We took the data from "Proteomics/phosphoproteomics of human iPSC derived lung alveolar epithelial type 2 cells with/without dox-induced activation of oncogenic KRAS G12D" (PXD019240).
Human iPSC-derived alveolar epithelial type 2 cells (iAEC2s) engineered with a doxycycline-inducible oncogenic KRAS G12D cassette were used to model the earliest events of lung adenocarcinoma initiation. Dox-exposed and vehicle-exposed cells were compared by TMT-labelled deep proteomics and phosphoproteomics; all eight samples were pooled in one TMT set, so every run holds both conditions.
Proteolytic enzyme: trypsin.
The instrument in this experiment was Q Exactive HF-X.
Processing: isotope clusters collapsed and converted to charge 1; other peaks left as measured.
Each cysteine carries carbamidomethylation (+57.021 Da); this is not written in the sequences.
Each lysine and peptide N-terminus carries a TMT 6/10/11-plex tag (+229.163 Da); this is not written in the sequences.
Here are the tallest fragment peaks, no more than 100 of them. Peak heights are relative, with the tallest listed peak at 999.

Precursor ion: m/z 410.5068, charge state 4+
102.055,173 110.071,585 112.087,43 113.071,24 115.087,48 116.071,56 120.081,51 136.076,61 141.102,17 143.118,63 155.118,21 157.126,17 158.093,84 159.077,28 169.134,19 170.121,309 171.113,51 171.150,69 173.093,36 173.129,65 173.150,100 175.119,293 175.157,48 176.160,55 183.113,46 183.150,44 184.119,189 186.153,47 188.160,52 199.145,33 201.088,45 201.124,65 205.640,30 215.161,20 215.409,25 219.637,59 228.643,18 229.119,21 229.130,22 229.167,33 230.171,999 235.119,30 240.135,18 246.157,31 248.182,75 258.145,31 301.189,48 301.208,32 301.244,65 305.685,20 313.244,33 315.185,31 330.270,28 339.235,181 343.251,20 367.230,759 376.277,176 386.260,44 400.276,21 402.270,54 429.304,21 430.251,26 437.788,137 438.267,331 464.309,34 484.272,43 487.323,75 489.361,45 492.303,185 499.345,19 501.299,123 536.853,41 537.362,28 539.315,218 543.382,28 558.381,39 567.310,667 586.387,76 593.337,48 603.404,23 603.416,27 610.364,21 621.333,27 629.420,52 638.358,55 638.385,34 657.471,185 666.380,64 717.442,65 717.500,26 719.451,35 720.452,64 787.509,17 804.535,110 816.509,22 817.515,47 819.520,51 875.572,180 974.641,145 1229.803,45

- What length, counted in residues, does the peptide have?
  11 residues.

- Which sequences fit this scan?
  - HAEVVASIKAR (confidence 0.99)

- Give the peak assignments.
  102.055 is immonium E; 110.071 is immonium H; 112.087 is immonium R-NH3; 143.118 is internal-VA-CO; 158.093 is y1-NH3+; 159.077 is internal-AS; 171.113 is internal-VA; 171.150 is internal-VV-CO; 173.093 is internal-AE-CO; 173.129 is internal-SI-CO; 175.119 is y1+; 183.113 is internal-SI-H2O; 184.119 is b1++; 199.145 is internal-VV; 201.088 is internal-AE; 201.124 is internal-SI; 219.637 is b2++; 229.119 is internal-EV; 229.130 is y2-NH3+; 230.171 is tag ion; 240.135 is internal-VAS-H2O; 246.157 is y2+; 258.145 is internal-VAS; 339.235 is a1+; 367.230 is b1+; 402.270 is y5++; 429.304 is internal-KA; 437.788 is y6++; 438.267 is b2+; 487.323 is y7++; 536.853 is y8++; 539.315 is a3+; 558.381 is internal-SIK; 567.310 is b3+; 586.387 is y3-NH3+; 603.416 is y3+; 629.420 is internal-ASIK; 638.385 is a4+; 666.380 is b4+